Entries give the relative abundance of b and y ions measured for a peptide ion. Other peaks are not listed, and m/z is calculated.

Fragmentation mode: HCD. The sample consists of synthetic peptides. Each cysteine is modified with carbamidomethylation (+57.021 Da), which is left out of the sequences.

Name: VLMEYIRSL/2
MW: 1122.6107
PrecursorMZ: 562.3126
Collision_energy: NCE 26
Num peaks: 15
213.160 42 b2
219.134 2 y2
344.200 4 b3
375.235 7 y3
453.249 1 b7^2+
456.236 14 y7^2+
473.243 4 b4
488.319 11 y4
512.778 3 y8^2+
636.306 2 b5
651.382 31 y5
780.425 43 y6
905.491 3 b7
911.466 100 y7
1024.550 13 y8

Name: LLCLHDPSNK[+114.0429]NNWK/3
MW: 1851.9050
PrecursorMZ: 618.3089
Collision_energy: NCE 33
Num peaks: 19
147.113 40 y1
227.175 38 b2
376.692 10 b6^2+
387.206 46 b3
447.235 42 y3
500.290 7 b4
551.275 26 y8^2+
561.278 23 y4
637.349 15 b5
677.318 34 y10^2+
703.846 19 b11^2+
733.860 12 y11^2+
752.376 100 b6
803.416 24 y5
813.876 53 y12^2+
870.418 40 y13^2+
917.459 11 y6
1004.491 11 y7
1101.544 61 y8

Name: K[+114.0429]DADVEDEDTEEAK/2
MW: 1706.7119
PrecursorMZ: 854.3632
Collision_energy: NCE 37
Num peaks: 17
147.113 64 y1
218.150 100 y2
347.193 54 y3
358.172 50 b2
429.209 45 b3
476.235 50 y4
544.236 46 b4
577.283 99 y5
643.305 20 b5
692.310 46 y6
821.352 49 y7
936.379 66 y8
1065.422 93 y9
1164.490 56 y10
1279.517 47 y11
1350.554 69 y12
1465.581 44 y13